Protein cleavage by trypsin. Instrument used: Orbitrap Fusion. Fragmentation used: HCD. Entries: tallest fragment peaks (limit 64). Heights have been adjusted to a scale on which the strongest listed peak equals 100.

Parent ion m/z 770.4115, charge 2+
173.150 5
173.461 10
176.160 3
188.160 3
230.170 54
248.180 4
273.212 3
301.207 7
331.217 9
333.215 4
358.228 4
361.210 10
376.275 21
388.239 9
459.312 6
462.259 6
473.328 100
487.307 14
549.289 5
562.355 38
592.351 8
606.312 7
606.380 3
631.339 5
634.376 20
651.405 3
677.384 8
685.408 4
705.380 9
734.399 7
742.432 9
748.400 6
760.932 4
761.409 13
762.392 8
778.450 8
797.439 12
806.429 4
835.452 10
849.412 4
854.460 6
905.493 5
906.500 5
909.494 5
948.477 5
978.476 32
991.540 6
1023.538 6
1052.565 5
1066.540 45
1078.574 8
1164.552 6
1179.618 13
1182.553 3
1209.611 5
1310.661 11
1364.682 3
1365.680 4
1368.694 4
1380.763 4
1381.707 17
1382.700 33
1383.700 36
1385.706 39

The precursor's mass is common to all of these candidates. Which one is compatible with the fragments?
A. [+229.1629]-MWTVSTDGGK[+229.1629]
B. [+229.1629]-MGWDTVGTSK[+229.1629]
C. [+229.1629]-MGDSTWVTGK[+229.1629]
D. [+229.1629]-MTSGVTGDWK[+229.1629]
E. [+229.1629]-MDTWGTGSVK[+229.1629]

Choose D, [+229.1629]-MTSGVTGDWK[+229.1629]. Tally of matched b and y ions: 4 for A, 4 for B, 4 for C, 16 for D and 4 for E.

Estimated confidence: 90%
Labelled peaks: 230.170 (intact tag) | 333.215 (a1) | 361.210 (b1) | 376.275 (y1) | 462.259 (b2) | 549.289 (b3) | 562.355 (y2) | 606.312 (b4) | 677.384 (y3) | 705.380 (b5) | 734.399 (y4) | 761.409 (prec-H2O 2+) | 806.429 (b6) | 835.452 (y5) | 978.476 (b8) | 991.540 (y7) | 1078.574 (y8) | 1164.552 (b9) | 1179.618 (y9)
Likely also present: [+229.1629]-ASVFYGPDPK[+229.1629]/2 at m/z 769.94, with 388.239 (b2) | 473.328 (y2) | 487.307 (b3) | 634.376 (b4) | 685.408 (y4) | 742.432 (y5) | 797.439 (b5) | 854.460 (b6) | 905.493 (y6) | 1052.565 (y7) | 1066.540 (b8)